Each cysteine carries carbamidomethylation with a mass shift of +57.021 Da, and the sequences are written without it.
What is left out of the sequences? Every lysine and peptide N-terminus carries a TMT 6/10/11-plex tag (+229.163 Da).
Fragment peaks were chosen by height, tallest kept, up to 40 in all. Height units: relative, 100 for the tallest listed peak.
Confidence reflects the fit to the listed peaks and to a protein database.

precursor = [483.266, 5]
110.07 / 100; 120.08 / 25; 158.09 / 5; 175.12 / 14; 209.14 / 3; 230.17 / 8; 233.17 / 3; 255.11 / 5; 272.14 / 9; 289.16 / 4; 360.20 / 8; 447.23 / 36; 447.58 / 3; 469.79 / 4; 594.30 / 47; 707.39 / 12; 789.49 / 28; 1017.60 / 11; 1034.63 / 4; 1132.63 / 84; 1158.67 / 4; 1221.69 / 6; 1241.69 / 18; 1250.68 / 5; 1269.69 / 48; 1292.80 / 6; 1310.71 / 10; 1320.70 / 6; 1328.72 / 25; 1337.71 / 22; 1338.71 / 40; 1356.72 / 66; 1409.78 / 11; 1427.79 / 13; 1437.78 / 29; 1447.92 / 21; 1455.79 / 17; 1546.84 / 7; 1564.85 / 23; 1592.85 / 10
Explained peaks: 175.12 [y1 +R]; 289.16 [y2 +N]; 360.20 [y3 +A]; 447.23 [y4 +S]; 594.30 [y5 +F]; 707.39 [y6 +L]; 789.49 [b3 +KSD]; 1017.60 [b5 +VE]; 1132.63 [b6 +D]; 1269.69 [b7 +H]; 1356.72 [b8 +S]; 1455.79 [b9 +V]; 1592.85 [b10 +H]; 158.09 [y1-17]; 272.14 [y2-17]; 1338.71 [b8-18]; 1437.78 [b9-18]; 1241.69 [a7]; 1328.72 [a8]; 1427.79 [a9]; 1564.85 [a10]; 110.07 [imm H]; 120.08 [imm F]; 230.17 [cleaved tag]
Sequence: KSDVEDHSVHLLFSANR
Estimated probability: 99%
PTMs: only the fixed ones; Monoisotopic mass: 2411.2963 Da; Bonds covered: 13 of 16; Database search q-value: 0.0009; Precursor neutral mass: 2411.294 Da; Order taken from the database: K1-D3, V4-E5

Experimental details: Taxonomy: Homo sapiens. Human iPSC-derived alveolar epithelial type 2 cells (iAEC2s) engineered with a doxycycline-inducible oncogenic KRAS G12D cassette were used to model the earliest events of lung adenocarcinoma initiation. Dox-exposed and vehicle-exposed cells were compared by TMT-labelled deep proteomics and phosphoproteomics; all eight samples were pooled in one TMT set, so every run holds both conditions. Sample conditions: strain: iPSC line with NKX2-1 GFP and SFTPC tdTomato reporters; material: iPSC-derived alveolar epithelial type 2 cells; genotype: doxycycline-inducible KRAS G12D in AAVS1; extract: whole proteome; tmt mix: doxycycline vs vehicle. Digested with trypsin. MS/MS acquired on Q Exactive HF-X. The software merged each recognised isotope cluster into one peak at charge 1.